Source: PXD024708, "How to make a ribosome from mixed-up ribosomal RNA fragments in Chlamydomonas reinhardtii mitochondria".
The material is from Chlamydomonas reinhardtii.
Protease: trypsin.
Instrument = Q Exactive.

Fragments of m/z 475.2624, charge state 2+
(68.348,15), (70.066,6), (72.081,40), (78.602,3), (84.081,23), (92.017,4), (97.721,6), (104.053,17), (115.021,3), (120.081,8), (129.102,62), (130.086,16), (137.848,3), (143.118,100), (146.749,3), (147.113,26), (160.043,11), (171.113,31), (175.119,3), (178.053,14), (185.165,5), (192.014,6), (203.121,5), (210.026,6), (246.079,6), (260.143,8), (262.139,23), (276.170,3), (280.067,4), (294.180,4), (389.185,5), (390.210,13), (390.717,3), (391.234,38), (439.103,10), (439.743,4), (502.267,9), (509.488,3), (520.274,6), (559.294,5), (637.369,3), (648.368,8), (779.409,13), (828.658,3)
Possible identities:
1) AVMKEPFK (prob. 99%)
Modifications: none
Calculated mass: 948.5103 Da
Error: -0.0 ppm
Cleavages seen: 7 of 7
Taxon: Chlamydomonas reinhardtii
Peak identities:
  70.066 imm P
  72.081 imm V
  84.081 imm K-NH3
  104.053 imm M
  120.081 imm F
  129.102 y1-H2O
  130.086 y1-NH3
  143.118 a2
  147.113 y1
  171.113 b2
  260.143 internal MK
  276.170 y2-H2O
  294.180 y2
  389.185 internal MKE
  390.210 y6 2+
  391.234 y3
  439.743 y7 2+
  502.267 y4-H2O
  520.274 y4
  559.294 b5
  648.368 y5
  779.409 y6